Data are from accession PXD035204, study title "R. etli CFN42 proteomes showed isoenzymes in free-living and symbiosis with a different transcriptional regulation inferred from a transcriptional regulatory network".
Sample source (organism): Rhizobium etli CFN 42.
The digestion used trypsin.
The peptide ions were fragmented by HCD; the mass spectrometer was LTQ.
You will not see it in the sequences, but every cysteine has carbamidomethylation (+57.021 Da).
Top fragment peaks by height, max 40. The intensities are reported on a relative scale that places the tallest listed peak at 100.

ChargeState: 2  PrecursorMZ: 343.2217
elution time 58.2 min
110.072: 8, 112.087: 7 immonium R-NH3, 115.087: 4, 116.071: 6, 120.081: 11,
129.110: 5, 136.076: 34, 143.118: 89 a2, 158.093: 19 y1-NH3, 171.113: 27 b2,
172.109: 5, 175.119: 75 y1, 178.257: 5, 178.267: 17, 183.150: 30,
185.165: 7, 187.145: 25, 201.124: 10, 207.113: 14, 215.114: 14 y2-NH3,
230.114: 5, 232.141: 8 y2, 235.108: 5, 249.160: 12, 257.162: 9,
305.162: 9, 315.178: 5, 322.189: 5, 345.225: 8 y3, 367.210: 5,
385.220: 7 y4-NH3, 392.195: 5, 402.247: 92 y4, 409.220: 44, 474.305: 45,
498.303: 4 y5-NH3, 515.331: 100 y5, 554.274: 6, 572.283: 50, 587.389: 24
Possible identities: {"AVIGIGR": 0.80, "AVLGLGR": 0.15}
The I/L forms fit the peaks equally well.
Neutral mass: 684.429 Da